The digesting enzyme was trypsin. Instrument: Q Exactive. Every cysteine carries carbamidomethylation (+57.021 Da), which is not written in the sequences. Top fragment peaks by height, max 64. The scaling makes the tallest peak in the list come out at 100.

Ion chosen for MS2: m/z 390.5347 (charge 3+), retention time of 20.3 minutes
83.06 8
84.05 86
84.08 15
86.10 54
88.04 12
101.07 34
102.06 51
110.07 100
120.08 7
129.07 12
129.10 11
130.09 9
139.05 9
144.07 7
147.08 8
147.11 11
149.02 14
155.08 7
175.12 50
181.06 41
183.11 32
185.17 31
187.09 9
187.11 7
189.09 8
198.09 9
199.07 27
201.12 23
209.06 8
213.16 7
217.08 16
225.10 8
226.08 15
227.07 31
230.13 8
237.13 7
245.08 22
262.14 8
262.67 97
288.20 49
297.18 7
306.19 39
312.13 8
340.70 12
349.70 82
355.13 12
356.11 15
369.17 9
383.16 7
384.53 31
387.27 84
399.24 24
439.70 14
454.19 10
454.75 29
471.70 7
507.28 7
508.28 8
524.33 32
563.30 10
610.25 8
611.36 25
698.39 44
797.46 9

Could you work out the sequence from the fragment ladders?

The 3+ precursor at m/z 390.5347 corresponds to a neutral mass of 1168.582 Da.

Here is the y series, read from the C-terminus and starting from water plus a proton (19.018):
y1 175.12: +156.10 = R
y2 288.20: +113.08 = L/I
y3 387.27: +99.07 = V
y4 524.33: +137.06 = H
y5 611.36: +87.03 = S
y6 698.39: +87.03 = S
y7 797.46: +99.07 = V
Difference between MH+ and the last y ion: 372.13 = a gap, not read here

Together the steps give [gap 372.13]VSSHVLR, with each open stretch written as its mass. L stands for leucine or isoleucine, which have the same mass.

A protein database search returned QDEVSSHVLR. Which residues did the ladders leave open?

QDE accounts for the 372.13 gap (calc. 372.128).
The peptide's calculated mass is 1168.584 Da.

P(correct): 99%
Assigned peaks:
- 175.12: y1
- 288.20: y2
- 387.27: y3
- 524.33: y4
- 262.67: y4++
- 611.36: y5
- 306.19: y5++
- 698.39: y6
- 349.70: y6++
- 797.46: y7
- 399.24: y7++
- 297.18: y5-H2O++
- 340.70: y6-H2O++
- 454.75: y8-H2O++
- 226.08: b2-H2O
- 227.07: b2-NH3
- 355.13: b3-H2O
- 356.11: b3-NH3
- 454.19: b4-H2O
- 383.16: b7-H2O++
- 101.07: a1
- 384.53: p-H2O+++
- 185.17: int VL-CO
- 187.11: int VS
- 213.16: int VL
- 217.08: int DE-CO
- 225.10: int SH
- 237.13: int HV
- 245.08: int DE
- 312.13: int SSH
- 84.05: immonium E-H2O
- 86.10: immonium L/I
- 88.04: immonium D
- 102.06: immonium E
- 110.07: immonium H